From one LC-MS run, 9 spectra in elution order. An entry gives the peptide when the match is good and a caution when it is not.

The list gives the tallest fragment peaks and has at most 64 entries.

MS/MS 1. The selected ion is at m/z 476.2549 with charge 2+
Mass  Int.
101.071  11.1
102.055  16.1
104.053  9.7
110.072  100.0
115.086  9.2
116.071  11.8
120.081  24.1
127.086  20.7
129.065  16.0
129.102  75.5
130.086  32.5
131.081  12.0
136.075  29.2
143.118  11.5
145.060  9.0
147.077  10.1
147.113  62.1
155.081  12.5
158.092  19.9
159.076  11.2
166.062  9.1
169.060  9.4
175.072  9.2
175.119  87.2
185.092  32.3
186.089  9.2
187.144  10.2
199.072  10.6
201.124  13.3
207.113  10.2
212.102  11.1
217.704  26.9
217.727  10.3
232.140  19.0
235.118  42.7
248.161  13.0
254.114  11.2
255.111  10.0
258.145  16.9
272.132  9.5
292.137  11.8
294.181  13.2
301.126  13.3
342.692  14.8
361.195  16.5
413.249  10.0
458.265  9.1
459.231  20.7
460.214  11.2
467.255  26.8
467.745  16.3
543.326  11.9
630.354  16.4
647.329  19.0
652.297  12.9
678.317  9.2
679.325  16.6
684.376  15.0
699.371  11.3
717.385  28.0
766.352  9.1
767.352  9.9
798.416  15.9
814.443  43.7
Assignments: immonium H 110.07; y1-NH3 158.09; y1 175.12; b2 235.12; parent-H2O^2+ 467.26; parent-NH3^2+ 467.75; y5 543.33; y6 630.35; y7-H2O 699.37; y7 717.39; y8 814.44
Plausible peptides:
1. HPSSPSALR (fairly confident, 90%)
Mods: none
Formula: C40H66N14O13
Monoisotopic mass: 950.4934 Da
Precursor error: +2.0 ppm
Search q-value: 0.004
Precursor neutral mass: 950.495 Da

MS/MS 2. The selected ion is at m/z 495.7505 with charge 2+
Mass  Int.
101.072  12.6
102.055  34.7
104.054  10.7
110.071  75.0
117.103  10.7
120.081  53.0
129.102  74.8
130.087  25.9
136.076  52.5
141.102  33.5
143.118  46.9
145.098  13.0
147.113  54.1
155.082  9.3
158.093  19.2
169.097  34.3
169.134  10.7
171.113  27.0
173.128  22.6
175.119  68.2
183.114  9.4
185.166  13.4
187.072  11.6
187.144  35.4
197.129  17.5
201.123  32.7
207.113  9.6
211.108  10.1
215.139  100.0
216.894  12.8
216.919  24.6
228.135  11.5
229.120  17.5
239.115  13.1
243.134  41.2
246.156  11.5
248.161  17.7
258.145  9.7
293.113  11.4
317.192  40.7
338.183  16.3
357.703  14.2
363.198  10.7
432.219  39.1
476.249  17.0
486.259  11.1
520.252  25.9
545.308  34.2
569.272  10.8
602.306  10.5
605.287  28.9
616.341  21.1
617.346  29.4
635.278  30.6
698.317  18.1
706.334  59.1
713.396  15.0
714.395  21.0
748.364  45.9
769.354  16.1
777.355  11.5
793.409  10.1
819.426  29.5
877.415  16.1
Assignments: immonium Q 101.07; immonium E 102.06; immonium M 104.05; y1-H2O 129.10; y1-NH3 130.09; y1 147.11; a2 215.14; b2 243.13; y5 520.25; y6 635.28; y7 748.36; y8 877.42
Plausible peptides:
1. LELDGGQMK (fairly confident, 90%)
Mods: none
Formula: C41H71N11O15S
Monoisotopic mass: 989.4852 Da
Precursor error: +1.3 ppm
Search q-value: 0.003
Precursor neutral mass: 989.486 Da
Probably mixed in: SLHTEEAPALDAAR (3+), giving y1 175.12; b2 201.12; y2 246.16; y3 317.19; b3 338.18; y4 432.22; y6 616.34; y7 713.40

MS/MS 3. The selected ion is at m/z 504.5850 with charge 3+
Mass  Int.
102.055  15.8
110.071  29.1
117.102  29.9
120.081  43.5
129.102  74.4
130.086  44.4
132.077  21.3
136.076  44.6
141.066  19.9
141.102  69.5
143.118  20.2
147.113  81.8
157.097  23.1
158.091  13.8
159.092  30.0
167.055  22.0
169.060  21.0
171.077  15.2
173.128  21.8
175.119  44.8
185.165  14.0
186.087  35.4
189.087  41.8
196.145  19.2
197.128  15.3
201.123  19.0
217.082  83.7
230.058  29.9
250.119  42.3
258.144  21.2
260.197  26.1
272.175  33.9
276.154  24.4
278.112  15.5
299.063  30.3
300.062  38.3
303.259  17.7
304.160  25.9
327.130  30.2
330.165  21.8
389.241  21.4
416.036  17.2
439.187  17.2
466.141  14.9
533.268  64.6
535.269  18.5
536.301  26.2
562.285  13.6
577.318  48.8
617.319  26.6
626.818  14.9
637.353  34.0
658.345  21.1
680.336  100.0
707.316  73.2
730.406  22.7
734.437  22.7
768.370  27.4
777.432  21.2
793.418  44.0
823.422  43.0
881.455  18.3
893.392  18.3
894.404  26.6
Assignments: no ion series assigned
Plausible peptides: unassigned
Precursor neutral mass: 1510.733 Da

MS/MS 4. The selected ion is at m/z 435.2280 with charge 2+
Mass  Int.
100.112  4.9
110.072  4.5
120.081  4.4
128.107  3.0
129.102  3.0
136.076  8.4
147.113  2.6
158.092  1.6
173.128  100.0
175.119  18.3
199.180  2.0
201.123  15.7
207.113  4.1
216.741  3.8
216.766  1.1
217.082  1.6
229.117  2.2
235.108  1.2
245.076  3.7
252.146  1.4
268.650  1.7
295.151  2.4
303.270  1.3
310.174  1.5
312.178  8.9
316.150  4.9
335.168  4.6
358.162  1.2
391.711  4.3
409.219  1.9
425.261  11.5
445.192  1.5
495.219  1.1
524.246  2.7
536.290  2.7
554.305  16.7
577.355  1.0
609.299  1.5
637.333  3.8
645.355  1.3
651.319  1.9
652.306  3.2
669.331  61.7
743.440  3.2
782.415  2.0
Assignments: immonium H 110.07; y1-NH3 158.09; a2 173.13; y1 175.12; b2 201.12; internal-DE-CO 217.08; internal-ID 229.12; internal-DE 245.08; y4-H2O^2+ 268.65; y2-NH3 295.15; y2 312.18; b3 316.15; y5^2+ 335.17; internal-IDE 358.16; y6^2+ 391.71; y3 425.26; b4 445.19; internal-DELH 495.22; y4-H2O 536.29; y4 554.31; y5-H2O 651.32; y5-NH3 652.31; y5 669.33; y6 782.42
Plausible peptides:
1. SIDELHR (tentative, 50%)
2. SIEDLHR (doubtful, 10%)
3. anything else (tentative, 40%)
Precursor neutral mass: 868.441 Da

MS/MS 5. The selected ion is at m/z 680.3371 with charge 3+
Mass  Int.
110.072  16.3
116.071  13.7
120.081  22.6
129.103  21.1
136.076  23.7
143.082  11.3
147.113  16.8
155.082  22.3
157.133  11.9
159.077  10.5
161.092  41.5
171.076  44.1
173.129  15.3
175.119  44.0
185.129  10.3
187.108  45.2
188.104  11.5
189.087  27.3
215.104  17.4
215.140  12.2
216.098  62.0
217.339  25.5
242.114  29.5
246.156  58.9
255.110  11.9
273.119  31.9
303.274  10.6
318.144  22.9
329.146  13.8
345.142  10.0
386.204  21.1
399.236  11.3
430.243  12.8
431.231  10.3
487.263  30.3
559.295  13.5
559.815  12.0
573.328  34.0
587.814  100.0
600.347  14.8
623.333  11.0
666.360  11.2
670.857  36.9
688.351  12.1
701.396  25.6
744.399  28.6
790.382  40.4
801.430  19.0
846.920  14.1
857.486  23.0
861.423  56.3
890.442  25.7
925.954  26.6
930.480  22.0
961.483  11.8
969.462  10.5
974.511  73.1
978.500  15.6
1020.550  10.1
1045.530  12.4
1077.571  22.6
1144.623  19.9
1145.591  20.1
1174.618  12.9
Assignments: no ion series assigned
Plausible peptides: unknown
Precursor neutral mass: 2037.989 Da
A peptide near this m/z would explain some peaks: NTGIIC[+57.0215]TIGPASR (2+), giving y1 175.12; b2 216.10; b3 273.12; b4 386.20; y4 430.24; y5 487.26; y6 600.35; y7 701.40; y8 861.42; y9 974.51

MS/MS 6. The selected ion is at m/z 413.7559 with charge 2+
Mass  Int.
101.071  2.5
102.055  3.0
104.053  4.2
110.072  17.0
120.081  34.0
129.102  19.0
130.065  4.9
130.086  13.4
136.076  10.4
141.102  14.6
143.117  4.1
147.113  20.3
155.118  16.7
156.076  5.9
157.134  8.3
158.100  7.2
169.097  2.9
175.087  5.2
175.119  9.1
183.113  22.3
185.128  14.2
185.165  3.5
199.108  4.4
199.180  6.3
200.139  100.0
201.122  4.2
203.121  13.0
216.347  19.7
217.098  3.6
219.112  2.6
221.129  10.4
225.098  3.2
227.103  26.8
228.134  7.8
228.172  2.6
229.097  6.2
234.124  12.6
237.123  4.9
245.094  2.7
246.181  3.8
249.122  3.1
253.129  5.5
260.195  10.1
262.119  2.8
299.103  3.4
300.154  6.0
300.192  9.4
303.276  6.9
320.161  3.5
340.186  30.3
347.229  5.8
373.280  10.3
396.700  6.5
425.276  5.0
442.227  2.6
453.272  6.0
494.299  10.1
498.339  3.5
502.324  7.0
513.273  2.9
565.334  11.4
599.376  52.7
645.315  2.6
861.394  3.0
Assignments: immonium E 102.06; y1-H2O 129.10; y1-NH3 130.09; y1 147.11; a2 200.14; b2 228.13; y2 260.20; y5^2+ 300.19; internal-IPE 340.19; y3 373.28; internal-IPEI 453.27; y4 502.32; y5 599.38
Plausible peptides:
1. NIPEILK (leaning, 80%)
2. anything else (doubtful, 20%)
Precursor neutral mass: 825.497 Da

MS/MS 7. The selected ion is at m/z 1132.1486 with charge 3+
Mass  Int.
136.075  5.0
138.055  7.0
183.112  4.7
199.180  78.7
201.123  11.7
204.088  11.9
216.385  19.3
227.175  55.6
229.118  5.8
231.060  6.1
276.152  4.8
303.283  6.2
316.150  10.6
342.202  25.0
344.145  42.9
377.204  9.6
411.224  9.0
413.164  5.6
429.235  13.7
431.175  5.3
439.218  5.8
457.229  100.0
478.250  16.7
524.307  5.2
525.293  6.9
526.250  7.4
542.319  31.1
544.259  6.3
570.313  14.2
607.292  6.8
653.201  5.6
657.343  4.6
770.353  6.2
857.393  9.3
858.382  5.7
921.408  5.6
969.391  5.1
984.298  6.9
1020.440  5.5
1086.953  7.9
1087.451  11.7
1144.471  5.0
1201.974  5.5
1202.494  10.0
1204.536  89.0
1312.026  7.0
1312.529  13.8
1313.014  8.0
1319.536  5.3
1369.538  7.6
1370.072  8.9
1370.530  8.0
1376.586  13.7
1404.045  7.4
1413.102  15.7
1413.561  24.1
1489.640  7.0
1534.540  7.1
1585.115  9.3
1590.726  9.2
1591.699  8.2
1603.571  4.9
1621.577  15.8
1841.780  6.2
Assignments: no ion series assigned
Plausible peptides: unassigned
Precursor neutral mass: 3393.424 Da

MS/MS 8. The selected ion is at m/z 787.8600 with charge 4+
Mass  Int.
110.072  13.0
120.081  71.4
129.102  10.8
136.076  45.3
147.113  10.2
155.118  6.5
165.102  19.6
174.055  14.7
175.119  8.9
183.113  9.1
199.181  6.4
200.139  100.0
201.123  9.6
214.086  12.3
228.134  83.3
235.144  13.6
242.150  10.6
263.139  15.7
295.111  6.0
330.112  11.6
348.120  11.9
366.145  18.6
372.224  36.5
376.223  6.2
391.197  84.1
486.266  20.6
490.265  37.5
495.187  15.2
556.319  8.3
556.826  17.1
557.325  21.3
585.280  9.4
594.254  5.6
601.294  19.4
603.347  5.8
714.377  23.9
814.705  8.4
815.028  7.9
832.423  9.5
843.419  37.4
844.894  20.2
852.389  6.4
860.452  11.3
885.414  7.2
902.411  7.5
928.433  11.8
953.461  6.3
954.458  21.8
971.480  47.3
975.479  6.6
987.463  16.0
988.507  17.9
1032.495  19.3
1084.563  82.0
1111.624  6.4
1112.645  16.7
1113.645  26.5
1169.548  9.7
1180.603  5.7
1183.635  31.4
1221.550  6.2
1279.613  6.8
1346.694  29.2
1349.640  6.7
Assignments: no ion series assigned
Plausible peptides: unidentified
Precursor neutral mass: 3147.411 Da
A peptide near this m/z would explain some peaks: NIYVLQELDNPGAK (2+), giving y1 147.11; b2 228.13; y4 372.22; b3 391.20; y5 486.27; b4 490.27; y6 601.29; b5 603.35; y7 714.38; y8 843.42; b7 860.45; y9 971.48; y10 1084.56; y11 1183.64; y12 1346.69

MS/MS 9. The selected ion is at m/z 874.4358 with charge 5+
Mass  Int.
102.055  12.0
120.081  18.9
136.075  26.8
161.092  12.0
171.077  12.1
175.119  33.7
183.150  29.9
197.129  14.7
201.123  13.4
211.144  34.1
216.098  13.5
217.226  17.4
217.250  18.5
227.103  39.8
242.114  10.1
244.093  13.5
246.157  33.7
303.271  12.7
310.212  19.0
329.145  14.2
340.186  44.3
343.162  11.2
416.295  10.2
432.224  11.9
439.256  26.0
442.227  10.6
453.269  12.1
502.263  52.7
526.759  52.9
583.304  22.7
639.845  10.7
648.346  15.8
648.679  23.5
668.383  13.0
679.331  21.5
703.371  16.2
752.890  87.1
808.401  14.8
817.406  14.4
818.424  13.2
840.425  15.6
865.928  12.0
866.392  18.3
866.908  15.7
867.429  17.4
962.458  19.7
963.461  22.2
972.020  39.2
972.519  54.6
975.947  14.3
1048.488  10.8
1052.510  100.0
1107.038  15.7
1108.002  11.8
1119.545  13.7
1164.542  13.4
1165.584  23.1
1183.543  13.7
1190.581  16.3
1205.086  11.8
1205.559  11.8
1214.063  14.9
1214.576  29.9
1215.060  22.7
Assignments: no ion series assigned
Plausible peptides: no reliable match
Precursor neutral mass: 4367.143 Da

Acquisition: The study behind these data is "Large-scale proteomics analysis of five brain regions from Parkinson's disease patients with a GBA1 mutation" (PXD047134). Sampled organism(s): Homo sapiens. Sample details: material: brain tissue; clinical group: control. Enzymatic digestion was performed using trypsin. Fragment spectra were generated by HCD and measured on Q Exactive HF.